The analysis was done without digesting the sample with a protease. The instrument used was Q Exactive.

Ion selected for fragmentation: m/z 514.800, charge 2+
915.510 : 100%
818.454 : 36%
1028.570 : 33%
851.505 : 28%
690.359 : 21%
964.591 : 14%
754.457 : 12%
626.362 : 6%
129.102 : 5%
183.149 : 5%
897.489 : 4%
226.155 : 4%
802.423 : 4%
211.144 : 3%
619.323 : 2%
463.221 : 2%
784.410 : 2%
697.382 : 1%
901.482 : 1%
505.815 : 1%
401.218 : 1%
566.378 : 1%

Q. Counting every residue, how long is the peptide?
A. Its length is 9 residues.

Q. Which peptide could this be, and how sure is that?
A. LPKARPM[Oxidation]SL
Confidence in the match: near certain
Also possible: n/a

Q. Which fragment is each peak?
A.
463.221,y4
619.323,y5
690.359,y6
818.454,y7
915.510,y8
211.144,b2
566.378,b5
897.489,b8
626.362,y6-CH4SO
754.457,y7-CH4SO
401.218,y7-NH3++
851.505,y8-CH4SO
183.149,a2
226.155,int. PK
697.382,int. PKARPM[Oxidation]

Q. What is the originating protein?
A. Condensin-2 complex subunit D3 (NCAPD3, P42695), residues 1341 to 1349.

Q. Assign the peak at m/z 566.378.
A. The signal at m/z 566.378 corresponds to b5, namely the first 5 residues (LPKAR), charge 1+.